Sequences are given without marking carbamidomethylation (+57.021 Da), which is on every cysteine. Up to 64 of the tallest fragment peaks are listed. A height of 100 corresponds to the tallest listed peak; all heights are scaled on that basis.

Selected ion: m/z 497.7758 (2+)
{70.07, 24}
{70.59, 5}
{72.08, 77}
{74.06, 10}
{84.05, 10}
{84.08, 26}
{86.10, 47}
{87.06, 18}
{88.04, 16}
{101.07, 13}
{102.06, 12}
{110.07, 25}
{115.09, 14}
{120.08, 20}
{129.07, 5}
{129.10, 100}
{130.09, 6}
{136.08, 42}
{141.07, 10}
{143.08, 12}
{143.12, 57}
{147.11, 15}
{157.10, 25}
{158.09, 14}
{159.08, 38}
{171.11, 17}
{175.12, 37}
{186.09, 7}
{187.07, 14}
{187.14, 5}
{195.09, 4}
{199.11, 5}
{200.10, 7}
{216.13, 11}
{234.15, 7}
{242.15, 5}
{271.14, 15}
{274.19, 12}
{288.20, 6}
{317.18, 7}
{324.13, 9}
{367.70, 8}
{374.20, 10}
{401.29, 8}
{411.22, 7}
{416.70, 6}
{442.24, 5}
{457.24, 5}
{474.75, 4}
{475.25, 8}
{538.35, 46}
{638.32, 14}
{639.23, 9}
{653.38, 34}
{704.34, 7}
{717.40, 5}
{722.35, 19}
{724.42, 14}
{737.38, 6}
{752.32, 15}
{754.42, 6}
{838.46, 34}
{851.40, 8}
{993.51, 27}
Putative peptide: GVNAN(deam)HIIR
Probability correct: 0.99
Explained intensity: 52% | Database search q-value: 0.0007 | Protein match: Glycerol kinase (glpK, A0A7H8UCQ5) | Residues: 371-379 | Organism: Enterobacter cloacae | Neutral mass: 993.537 Da
Interpreted peaks: imm. V (72.08), imm. L/I (86.10), imm. N (87.06), imm. H (110.07), a(2) (129.10), b(2) (157.10), y(1)-NH3 (158.09), int. AN(deam)-CO (159.08), y(1) (175.12), int. NA (186.09), int. AN(deam) (187.07), b(3) (271.14), y(2) (288.20), int. AN(deam)H (324.13), y(3) (401.29), y(7)-NH3 2+ (411.22), y(4) (538.35), y(5) (653.38), y(6) (724.42), y(7) (838.46)

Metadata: This sample is of Enterobacter cloacae origin. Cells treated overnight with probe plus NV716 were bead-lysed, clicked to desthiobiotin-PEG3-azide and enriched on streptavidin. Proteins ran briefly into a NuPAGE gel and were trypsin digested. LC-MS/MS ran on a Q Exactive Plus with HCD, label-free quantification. Conditions of this sample: strain: ATCC 23355; material: cell lysate; extract: streptavidin enrichment of click-labelled proteins. Proteolytic enzyme: trypsin. Instrument: Q Exactive Plus. Charge deconvolution was applied to those fragments whose charge was readable.